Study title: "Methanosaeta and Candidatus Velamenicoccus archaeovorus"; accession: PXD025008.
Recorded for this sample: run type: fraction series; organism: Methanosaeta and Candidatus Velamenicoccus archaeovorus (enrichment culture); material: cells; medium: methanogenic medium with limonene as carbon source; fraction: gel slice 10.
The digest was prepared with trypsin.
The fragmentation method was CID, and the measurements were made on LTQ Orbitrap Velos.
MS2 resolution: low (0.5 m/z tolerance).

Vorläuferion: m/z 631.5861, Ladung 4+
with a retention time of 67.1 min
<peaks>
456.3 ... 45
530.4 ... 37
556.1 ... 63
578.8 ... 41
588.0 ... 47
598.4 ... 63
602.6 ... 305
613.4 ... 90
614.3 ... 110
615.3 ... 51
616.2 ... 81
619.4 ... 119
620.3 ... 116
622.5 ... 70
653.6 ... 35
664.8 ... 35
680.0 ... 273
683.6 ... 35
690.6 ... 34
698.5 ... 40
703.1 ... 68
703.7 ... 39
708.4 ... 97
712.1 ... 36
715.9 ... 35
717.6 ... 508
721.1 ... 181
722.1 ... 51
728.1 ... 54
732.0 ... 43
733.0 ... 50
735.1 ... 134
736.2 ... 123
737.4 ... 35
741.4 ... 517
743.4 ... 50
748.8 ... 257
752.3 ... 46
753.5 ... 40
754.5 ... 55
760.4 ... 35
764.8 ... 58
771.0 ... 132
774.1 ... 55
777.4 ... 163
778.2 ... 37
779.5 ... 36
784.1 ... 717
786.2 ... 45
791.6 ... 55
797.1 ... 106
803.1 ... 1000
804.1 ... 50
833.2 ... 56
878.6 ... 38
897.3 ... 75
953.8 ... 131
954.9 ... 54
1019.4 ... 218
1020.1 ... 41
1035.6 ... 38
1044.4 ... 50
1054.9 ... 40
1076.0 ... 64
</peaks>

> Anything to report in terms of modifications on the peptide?
No, none to report.

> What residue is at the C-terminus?
V, that is, valine.

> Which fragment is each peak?
743.4 -> y7, 953.8 -> y9 +PI, 1019.4 -> b18++, 784.1 -> b21+++ +IAK, 803.1 -> b22+++ +G

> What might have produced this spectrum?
{"VYGDTFGQVDVFNKPIQQIAKGV": "98%"}